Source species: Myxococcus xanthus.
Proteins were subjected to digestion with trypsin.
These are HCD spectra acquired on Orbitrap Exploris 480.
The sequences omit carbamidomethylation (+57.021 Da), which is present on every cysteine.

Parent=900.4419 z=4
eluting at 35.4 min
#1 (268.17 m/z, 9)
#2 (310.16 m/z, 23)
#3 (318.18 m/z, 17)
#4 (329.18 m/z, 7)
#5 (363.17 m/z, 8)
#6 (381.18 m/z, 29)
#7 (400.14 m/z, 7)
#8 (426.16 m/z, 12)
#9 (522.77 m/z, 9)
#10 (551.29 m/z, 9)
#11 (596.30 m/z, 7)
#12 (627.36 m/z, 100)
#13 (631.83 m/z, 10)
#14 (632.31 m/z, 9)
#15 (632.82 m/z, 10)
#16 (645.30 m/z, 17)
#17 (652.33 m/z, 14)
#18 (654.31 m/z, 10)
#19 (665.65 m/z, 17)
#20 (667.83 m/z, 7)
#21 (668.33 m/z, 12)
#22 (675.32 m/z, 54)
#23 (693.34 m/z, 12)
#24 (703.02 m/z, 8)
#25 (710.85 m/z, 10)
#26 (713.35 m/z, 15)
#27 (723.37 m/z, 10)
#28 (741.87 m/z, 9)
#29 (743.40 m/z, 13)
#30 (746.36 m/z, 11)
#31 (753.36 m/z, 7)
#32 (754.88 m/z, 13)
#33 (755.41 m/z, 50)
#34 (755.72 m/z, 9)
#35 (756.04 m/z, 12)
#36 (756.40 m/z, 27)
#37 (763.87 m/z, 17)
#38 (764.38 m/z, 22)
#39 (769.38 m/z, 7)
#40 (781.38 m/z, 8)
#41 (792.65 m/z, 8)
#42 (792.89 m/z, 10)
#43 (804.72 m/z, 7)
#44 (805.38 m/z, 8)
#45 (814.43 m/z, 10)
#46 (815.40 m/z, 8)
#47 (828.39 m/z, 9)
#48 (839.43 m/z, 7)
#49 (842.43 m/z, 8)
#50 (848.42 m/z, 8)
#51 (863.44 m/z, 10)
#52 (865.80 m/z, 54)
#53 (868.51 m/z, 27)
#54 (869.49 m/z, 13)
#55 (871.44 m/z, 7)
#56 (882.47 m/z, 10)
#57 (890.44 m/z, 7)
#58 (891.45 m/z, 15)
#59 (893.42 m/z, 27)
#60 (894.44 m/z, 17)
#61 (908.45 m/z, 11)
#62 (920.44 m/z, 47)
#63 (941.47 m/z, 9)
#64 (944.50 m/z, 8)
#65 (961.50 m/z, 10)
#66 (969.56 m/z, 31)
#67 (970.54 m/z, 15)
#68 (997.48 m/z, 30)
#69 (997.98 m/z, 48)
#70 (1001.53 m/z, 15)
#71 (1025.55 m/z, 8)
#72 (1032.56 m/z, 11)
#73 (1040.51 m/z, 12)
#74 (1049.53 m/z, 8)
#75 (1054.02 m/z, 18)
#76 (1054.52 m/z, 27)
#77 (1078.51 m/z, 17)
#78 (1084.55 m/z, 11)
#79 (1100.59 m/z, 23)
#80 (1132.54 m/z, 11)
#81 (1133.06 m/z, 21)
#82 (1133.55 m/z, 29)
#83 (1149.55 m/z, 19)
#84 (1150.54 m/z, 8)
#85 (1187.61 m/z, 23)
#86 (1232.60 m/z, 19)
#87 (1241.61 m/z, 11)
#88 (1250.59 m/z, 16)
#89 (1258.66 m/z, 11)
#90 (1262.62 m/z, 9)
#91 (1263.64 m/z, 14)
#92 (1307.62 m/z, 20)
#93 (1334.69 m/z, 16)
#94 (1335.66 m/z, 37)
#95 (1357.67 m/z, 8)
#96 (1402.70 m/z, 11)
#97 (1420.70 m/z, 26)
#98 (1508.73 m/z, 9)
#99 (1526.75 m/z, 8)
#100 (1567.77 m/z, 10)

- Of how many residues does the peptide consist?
  A total of 33 residues.

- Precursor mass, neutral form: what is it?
  3597.738 Da, obtained as 4 × (m/z − 1.00728).

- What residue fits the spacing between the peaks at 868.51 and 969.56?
  With a residue mass of 101.05, threonine (T) matches the gap of 101.05.

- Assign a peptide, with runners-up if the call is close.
  HNLVNDIHTFAYTPTDPGLFSASMTLQPANAVR (probable, 90%)

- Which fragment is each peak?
  627.36 = y6; 755.41 = y7; 868.51 = y8; 969.56 = y9; 1100.59 = y10; 1187.61 = y11; 1258.66 = y12; 693.34 = b6; 522.77 = b9^2; 596.30 = b10^2; 1262.62 = b11; 631.83 = b11^2; 713.35 = b12^2; 1526.75 = b13; 763.87 = b13^2; 920.44 = b16^2; 997.48 = b18^2; 1054.02 = b19^2; 703.02 = b19^3; 804.72 = b22^3; 1241.61 = y12-17; 675.32 = b6-18; 1508.73 = b13-18; 754.88 = b13-18^2; 268.17 = int(PGL); 318.18 = int(GLF); 997.98 = b18^2 13C; 1054.52 = b19^2 13C

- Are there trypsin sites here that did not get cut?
  No missed cleavages.

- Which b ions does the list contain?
  b6, b9, b10, b11, b12, b13, b16, b18, b19 and b22.

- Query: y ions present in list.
  y6, y7, y8, y9, y10, y11 and y12.